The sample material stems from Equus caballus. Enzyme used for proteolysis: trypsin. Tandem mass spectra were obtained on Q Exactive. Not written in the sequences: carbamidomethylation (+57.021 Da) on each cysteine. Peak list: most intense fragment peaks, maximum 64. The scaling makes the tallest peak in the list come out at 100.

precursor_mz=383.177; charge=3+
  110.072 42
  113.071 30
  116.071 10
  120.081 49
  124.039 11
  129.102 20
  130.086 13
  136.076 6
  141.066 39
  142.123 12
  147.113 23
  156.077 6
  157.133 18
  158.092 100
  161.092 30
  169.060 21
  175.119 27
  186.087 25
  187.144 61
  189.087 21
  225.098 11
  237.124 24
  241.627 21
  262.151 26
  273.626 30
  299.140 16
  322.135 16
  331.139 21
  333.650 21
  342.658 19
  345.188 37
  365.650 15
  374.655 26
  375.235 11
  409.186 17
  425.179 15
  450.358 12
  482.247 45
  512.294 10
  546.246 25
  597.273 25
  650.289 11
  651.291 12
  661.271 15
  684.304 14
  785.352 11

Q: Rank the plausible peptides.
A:
* NAITSN(deam)HM(ox)SR | firm, 99%

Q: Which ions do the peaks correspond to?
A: 175.12 y1; 262.15 y2; 409.19 y3; 546.25 y4; 273.63 y4 2+; 661.27 y5; 331.14 y5 2+; 374.66 y6 2+; 425.18 y7 2+; 186.09 b2; 345.19 y3-CH4SO; 482.25 y4-CH4SO; 241.63 y4-CH4SO 2+; 597.27 y5-CH4SO; 299.14 y5-CH4SO 2+; 322.14 y5-H2O 2+; 684.30 y6-CH4SO; 342.66 y6-CH4SO 2+; 365.65 y6-H2O 2+; 785.35 y7-CH4SO; 169.06 b2-NH3; 158.09 a2; 110.07 Imm-H

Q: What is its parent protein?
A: Complement factor H (CFH, F6ZQ77), residues 1011 to 1020.

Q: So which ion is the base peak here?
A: At m/z 158.092 the ion is a2, which denotes the first 2 residues (NA), charge 1+, minus CO.